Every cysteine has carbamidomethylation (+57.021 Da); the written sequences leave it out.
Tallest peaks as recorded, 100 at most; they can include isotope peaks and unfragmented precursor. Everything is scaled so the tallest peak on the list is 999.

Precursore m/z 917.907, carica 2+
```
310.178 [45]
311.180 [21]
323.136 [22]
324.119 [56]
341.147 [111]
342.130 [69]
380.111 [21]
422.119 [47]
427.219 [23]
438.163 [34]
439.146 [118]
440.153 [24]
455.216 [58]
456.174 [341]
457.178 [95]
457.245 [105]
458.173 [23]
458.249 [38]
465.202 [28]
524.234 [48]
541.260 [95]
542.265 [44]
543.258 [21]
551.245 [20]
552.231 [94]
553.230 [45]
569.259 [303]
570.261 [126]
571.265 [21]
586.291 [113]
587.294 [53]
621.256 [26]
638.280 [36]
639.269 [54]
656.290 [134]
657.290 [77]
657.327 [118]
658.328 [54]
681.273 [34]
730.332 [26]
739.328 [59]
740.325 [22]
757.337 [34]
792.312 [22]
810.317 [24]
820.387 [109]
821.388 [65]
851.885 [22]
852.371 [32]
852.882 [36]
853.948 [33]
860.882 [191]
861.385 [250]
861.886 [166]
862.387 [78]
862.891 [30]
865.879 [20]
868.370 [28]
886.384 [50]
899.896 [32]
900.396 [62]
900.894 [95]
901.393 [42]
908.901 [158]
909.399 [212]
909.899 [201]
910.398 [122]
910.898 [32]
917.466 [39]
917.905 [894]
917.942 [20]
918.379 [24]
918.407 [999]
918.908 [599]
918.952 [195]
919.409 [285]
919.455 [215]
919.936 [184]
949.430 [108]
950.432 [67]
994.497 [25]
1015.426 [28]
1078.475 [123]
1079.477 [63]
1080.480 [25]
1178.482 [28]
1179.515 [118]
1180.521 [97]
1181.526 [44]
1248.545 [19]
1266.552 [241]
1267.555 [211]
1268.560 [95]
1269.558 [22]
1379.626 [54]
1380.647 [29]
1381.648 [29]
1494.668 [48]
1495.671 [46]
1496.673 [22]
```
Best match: NPEDISTEEYAEFYK (prob. 0.99)
Modifications: none | Elemental formula: C82H115N17O31 | Theoretical neutral mass: 1833.7945 Da | Intensity explained: 86% | Bonds covered: 12 of 14 | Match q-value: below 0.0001 | Neutral mass: 1833.799 Da | Order not shown by the fragments: P2-E3, Y14-K15
Assigned peaks: {"310.178": "y2", "457.245": "y3", "586.291": "y4", "657.327": "y5", "820.387": "y6", "949.430": "y7", "1078.475": "y8", "1179.515": "y9", "1266.552": "y10", "1379.626": "y11", "1494.668": "y12", "860.882": "y14^2", "341.147": "b3", "456.174": "b4", "569.259": "b5", "656.290": "b6", "757.337": "b7", "886.384": "b8", "1015.426": "b9", "1178.482": "b10", "1248.545": "y10-H2O", "851.885": "y14-H2O^2", "852.371": "y14-NH3^2", "323.136": "b3-H2O", "324.119": "b3-NH3", "438.163": "b4-H2O", "439.146": "b4-NH3", "551.245": "b5-H2O", "552.231": "b5-NH3", "638.280": "b6-H2O", "639.269": "b6-NH3", "739.328": "b7-H2O", "868.370": "b8-H2O", "541.260": "a5", "908.901": "precursor-H2O^2", "909.399": "precursor-NH3^2", "917.905": "precursor^2", "342.130": "int PED", "455.216": "int PEDI", "311.180": "y2 13C", "440.153": "b4-NH3 13C", "457.178": "b4 13C", "458.249": "y3 13C", "542.265": "a5 13C", "553.230": "b5-NH3 13C", "570.261": "b5 13C", "571.265": "b5 13C2", "587.294": "y4 13C", "657.290": "b6 13C", "658.328": "y5 13C", "740.325": "b7-H2O 13C", "821.388": "y6 13C", "861.385": "y14^2 13C", "861.886": "y14^2 13C2", "862.387": "y14^2 13C3", "909.899": "precursor-NH3^2 13C", "910.398": "precursor-NH3^2 13C2", "910.898": "precursor-NH3^2 13C3", "918.407": "precursor^2 13C", "918.908": "precursor^2 13C2", "919.409": "precursor^2 13C3", "950.432": "y7 13C", "1079.477": "y8 13C", "1080.480": "y8 13C2", "1180.521": "y9 13C", "1181.526": "y9 13C2", "1267.555": "y10 13C", "1268.560": "y10 13C2", "1269.558": "y10 13C3", "1495.671": "y12 13C", "1496.673": "y12 13C2"}

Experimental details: Organism of origin: Adineta vaga. Experimental condition: material: whole animal soluble protein extract. Cleavage enzyme: trypsin. These spectra were measured on timsTOF Pro.